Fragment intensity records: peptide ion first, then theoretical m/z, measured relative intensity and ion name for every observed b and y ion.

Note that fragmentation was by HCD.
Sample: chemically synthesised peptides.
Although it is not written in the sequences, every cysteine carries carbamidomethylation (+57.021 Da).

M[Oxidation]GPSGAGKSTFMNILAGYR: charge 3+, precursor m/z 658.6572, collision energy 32
Peak: 175.119 / 0.16 y1 | Peak: 205.064 / 0.16 b2 | Peak: 338.182 / 0.02 y2 | Peak: 395.204 / 0.27 y3 | Peak: 466.241 / 0.57 y4 | Peak: 579.325 / 1.00 y5
Peak: 584.760 / 0.03 b12 2+ | Peak: 641.781 / 0.08 b13 2+ | Peak: 692.409 / 0.28 y6 | Peak: 729.382 / 0.08 y13 2+ | Peak: 764.901 / 0.03 y14 2+ | Peak: 793.411 / 0.22 y15 2+
Peak: 806.452 / 0.50 y7 | Peak: 836.927 / 0.22 y16 2+ | Peak: 885.454 / 0.22 y17 2+ | Peak: 890.404 / 0.03 b10 | Peak: 913.965 / 0.19 y18 2+ | Peak: 937.492 / 0.28 y8
Peak: 1037.472 / 0.07 b11 | Peak: 1084.561 / 0.18 y9 | Peak: 1168.513 / 0.04 b12 | Peak: 1185.609 / 0.09 y10 | Peak: 1272.641 / 0.26 y11 | Peak: 1282.555 / 0.05 b13

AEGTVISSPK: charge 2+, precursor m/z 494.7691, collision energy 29
Peak: 147.113 / 0.02 y1 | Peak: 201.087 / 0.44 b2 | Peak: 244.166 / 0.17 y2 | Peak: 258.108 / 0.06 b3 | Peak: 331.198 / 0.08 y3 | Peak: 359.156 / 0.04 b4
Peak: 418.230 / 0.20 y4 | Peak: 458.225 / 0.01 b5 | Peak: 531.314 / 0.32 y5 | Peak: 630.382 / 0.25 y6 | Peak: 731.430 / 0.10 y7 | Peak: 788.451 / 1.00 y8
Peak: 917.494 / 0.04 y9

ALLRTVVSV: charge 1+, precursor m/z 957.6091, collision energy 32
Peak: 185.128 / 0.30 b2 | Peak: 205.118 / 0.08 y2 | Peak: 298.213 / 0.25 b3 | Peak: 454.314 / 1.00 b4 | Peak: 555.361 / 0.30 b5 | Peak: 654.430 / 0.23 b6
Peak: 660.404 / 0.22 y6 | Peak: 753.498 / 0.41 b7 | Peak: 773.488 / 0.19 y7 | Peak: 840.530 / 0.68 b8

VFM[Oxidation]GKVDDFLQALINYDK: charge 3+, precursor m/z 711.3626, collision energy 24
Peak: 147.113 / 0.04 y1 | Peak: 247.144 / 0.17 b2 | Peak: 262.140 / 0.08 y2 | Peak: 383.211 / 0.03 y6 2+ | Peak: 394.180 / 0.09 b3 | Peak: 418.729 / 0.03 y7 2+
Peak: 425.203 / 0.10 y3 | Peak: 451.201 / 0.01 b4 | Peak: 454.713 / 0.05 b8 2+ | Peak: 482.759 / 0.21 y8 2+ | Peak: 528.247 / 0.28 b9 2+ | Peak: 539.246 / 0.36 y4
Peak: 579.296 / 0.06 b5 | Peak: 584.789 / 0.30 b10 2+ | Peak: 648.818 / 0.54 b11 2+ | Peak: 652.330 / 0.72 y5 | Peak: 670.348 / 0.07 y11 2+ | Peak: 678.364 / 0.07 b6
Peak: 684.337 / 0.54 b12 2+ | Peak: 740.879 / 0.14 b13 2+ | Peak: 765.414 / 0.68 y6 | Peak: 793.391 / 0.04 b7 | Peak: 797.421 / 0.03 b14 2+ | Peak: 836.451 / 1.00 y7
Peak: 854.442 / 0.01 b15 2+ | Peak: 869.954 / 0.10 y15 2+ | Peak: 908.418 / 0.10 b8 | Peak: 935.974 / 0.05 b16 2+ | Peak: 943.472 / 0.22 y16 2+ | Peak: 964.510 / 0.67 y8
Peak: 1017.006 / 0.05 y17 2+ | Peak: 1055.487 / 0.47 b9 | Peak: 1077.594 / 0.06 y9 | Peak: 1168.571 / 0.25 b10 | Peak: 1296.629 / 0.03 b11 | Peak: 1367.666 / 0.02 b12

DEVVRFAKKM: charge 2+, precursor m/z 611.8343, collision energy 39
Peak: 150.058 / 0.08 y1 | Peak: 245.077 / 0.66 b2 | Peak: 278.153 / 0.46 y2 | Peak: 344.145 / 0.27 b3 | Peak: 406.248 / 0.05 y3 | Peak: 440.265 / 0.01 y7 2+
Peak: 443.214 / 0.06 b4 | Peak: 489.799 / 0.04 y8 2+ | Peak: 537.309 / 0.12 b9 2+ | Peak: 554.321 / 0.03 y9 2+ | Peak: 599.315 / 0.22 b5 | Peak: 624.354 / 0.02 y5
Peak: 746.383 / 0.11 b6 | Peak: 780.455 / 0.07 y6 | Peak: 817.420 / 0.23 b7 | Peak: 879.523 / 0.16 y7 | Peak: 945.515 / 1.00 b8 | Peak: 978.592 / 0.10 y8
Peak: 1073.610 / 0.04 b9

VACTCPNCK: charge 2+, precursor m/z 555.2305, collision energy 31
Peak: 147.113 / 0.06 y1 | Peak: 171.113 / 0.31 b2 | Peak: 307.143 / 0.21 y2 | Peak: 331.143 / 0.18 b3 | Peak: 390.162 / 0.04 y6 2+ | Peak: 421.186 / 0.07 y3
Peak: 470.178 / 0.28 y7 2+ | Peak: 505.696 / 0.06 y8 2+ | Peak: 518.239 / 1.00 y4 | Peak: 678.270 / 0.45 y5 | Peak: 779.317 / 0.66 y6 | Peak: 939.348 / 0.65 y7
Peak: 1010.385 / 0.38 y8

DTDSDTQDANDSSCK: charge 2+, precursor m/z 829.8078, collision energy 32
Peak: 147.113 / 0.11 y1 | Peak: 217.082 / 0.54 b2 | Peak: 307.143 / 0.36 y2 | Peak: 332.109 / 0.32 b3 | Peak: 394.175 / 0.34 y3 | Peak: 419.141 / 0.30 b4
Peak: 481.208 / 0.48 y4 | Peak: 534.168 / 0.14 b5 | Peak: 596.234 / 0.29 y5 | Peak: 635.216 / 0.15 b6 | Peak: 710.277 / 0.49 y6 | Peak: 781.315 / 0.57 y7
Peak: 896.341 / 1.00 y8 | Peak: 949.338 / 0.05 b9 | Peak: 1024.400 / 0.36 y9 | Peak: 1125.448 / 0.61 y10 | Peak: 1240.475 / 0.37 y11 | Peak: 1327.507 / 0.25 y12
Peak: 1442.534 / 0.12 y13